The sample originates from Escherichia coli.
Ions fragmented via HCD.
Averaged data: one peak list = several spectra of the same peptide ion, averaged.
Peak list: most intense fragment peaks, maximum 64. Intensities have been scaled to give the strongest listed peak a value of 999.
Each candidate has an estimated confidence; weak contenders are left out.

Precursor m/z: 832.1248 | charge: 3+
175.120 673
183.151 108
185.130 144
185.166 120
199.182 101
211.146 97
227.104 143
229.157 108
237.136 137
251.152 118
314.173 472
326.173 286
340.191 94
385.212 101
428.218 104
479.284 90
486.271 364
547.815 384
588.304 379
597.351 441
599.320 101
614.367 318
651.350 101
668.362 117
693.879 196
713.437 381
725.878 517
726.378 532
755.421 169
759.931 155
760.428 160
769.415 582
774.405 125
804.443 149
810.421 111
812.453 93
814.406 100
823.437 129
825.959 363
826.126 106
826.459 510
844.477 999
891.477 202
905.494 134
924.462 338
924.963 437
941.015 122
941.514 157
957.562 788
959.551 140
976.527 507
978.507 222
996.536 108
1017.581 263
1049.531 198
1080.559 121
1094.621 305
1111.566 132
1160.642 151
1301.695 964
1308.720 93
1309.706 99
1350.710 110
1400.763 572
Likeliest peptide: SLRNYGITAPIDVHLMVKPVDR (prob. 0.99)
Formula: C111H184N32O31S
Calculated mass: 2493.3526 Da
Matched intensity: 64%
Bond coverage: 12 of 21
Species: Escherichia coli
Peak labels: 175.120: y1 | 183.151: PI-CO internal | 211.146: PI internal | 237.136: VH internal | 251.152: HL internal | 326.173: PID internal | 479.284: y8²⁺ | 486.271: y4 | 547.815: y9²⁺ | 597.351: y10²⁺ | 614.367: y5 | 651.350: b12²⁺ | 713.437: y6 | 759.931: y13²⁺ | 760.428: y13²⁺ isotope | 769.415: b14²⁺ | 804.443: b7 | 825.959: b15²⁺ | 826.126: p-H2O³⁺ | 826.459: p-NH3³⁺ | 844.477: y7 | 891.477: b16²⁺ | 905.494: b8 | 941.015: b17²⁺ | 941.514: b17²⁺ isotope | 957.562: y8 | 976.527: b9 | 1094.621: y9 | 1160.642: b21²⁺ | 1301.695: b12 | 1308.720: y11 | 1309.706: y11 isotope | 1400.763: b13